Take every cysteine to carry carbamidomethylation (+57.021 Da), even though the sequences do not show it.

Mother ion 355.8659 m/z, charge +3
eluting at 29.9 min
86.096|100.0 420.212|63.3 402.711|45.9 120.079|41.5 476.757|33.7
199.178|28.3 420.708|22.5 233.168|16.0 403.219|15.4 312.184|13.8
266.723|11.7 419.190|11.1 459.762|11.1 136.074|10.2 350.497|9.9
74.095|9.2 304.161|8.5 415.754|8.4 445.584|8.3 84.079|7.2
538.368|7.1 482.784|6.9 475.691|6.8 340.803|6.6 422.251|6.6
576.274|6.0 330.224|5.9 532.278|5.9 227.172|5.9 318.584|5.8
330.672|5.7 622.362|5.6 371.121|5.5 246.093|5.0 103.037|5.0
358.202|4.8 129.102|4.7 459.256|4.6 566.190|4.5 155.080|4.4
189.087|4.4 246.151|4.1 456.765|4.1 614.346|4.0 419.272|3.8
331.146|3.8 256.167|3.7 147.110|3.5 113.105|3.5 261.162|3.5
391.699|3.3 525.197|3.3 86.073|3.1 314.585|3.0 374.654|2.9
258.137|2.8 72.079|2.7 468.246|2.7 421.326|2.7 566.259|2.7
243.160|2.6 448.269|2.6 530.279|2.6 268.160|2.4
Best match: LLGCHGPLAK
Confidence: strong
PTMs: only the fixed ones
Formula: C47H80N14O12S
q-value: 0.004
Observed mass: 1064.576 Da
Order taken from the database: G6-A9
Peak annotations: 147.110 (y1), 243.160 (y5^2), 622.362 (y6), 391.699 (y7^2), 420.212 (y8^2), 476.757 (y9^2), 227.172 (b2), 129.102 (y1-H2O), 468.246 (y9-NH3^2), 199.178 (a2), 86.096 (Imm-L/I)

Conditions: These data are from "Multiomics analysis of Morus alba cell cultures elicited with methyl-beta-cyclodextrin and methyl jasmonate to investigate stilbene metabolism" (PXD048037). The sample material stems from Morus alba. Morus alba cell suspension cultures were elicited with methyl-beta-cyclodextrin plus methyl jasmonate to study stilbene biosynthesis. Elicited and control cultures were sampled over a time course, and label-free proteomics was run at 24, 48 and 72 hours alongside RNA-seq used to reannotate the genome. Protein cleavage by trypsin. Setup: 6550 iFunnel Q-TOF LC/MS, CID.